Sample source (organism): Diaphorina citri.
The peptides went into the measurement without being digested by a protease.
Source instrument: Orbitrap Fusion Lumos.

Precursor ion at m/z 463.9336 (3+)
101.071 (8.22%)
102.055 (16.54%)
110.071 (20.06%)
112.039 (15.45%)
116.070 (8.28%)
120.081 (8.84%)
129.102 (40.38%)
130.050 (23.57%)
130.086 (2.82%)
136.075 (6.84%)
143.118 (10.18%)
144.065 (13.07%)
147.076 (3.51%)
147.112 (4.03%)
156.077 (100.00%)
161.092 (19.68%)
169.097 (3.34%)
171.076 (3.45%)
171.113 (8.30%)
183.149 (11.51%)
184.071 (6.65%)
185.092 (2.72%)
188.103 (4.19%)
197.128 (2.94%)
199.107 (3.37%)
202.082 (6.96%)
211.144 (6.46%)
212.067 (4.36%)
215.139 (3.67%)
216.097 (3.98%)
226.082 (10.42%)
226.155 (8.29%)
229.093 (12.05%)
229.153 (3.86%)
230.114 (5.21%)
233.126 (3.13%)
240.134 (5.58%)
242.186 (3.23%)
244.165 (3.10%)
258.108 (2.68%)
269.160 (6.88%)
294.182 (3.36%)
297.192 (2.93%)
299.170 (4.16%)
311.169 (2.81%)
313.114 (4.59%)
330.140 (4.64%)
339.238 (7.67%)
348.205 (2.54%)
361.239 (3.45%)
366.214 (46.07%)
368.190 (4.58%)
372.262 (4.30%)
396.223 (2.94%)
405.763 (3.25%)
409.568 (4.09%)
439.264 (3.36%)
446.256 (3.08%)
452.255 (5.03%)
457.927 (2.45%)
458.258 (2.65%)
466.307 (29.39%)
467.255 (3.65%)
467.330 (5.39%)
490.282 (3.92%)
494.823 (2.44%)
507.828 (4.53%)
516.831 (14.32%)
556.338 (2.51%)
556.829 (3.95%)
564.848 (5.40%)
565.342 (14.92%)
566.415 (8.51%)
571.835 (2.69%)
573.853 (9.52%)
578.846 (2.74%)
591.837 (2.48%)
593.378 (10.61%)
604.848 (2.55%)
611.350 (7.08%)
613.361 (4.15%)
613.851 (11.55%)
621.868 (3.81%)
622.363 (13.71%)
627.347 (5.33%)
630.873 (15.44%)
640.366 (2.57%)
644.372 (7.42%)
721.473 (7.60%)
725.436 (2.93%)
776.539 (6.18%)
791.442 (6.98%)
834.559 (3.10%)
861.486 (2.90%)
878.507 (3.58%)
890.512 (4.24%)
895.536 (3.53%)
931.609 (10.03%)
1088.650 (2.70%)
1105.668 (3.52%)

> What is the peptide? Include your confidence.
[+42.0106]-SNNTPLKKVPIH, 99%

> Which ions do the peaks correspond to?
102.055 → a1
110.071 → imm H
130.050 → b1
156.077 → y1
171.113 → internal TP-CO
183.149 → internal PL-CO
197.128 → internal VP
199.107 → internal TP
211.144 → internal PL
216.097 → a2
226.082 → b2-H2O
229.093 → internal NN
242.186 → internal LK
269.160 → y2
297.192 → y5 2+
330.140 → a3
339.238 → internal PLK
348.205 → y3-H2O
361.239 → y6 2+
366.214 → y3
457.927 → p-H2O 3+
458.258 → p-NH3 3+
466.307 → y8 2+
507.828 → y9-H2O 2+
516.831 → y9 2+
564.848 → y10-H2O 2+
565.342 → y10-NH3 2+
573.853 → y10 2+
593.378 → y5
621.868 → y11-H2O 2+
622.363 → y11-NH3 2+
630.873 → y11 2+
721.473 → y6
834.559 → y7
931.609 → y8

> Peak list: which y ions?
y1, y2, y3, y5, y6, y7, y8, y9, y10 and y11.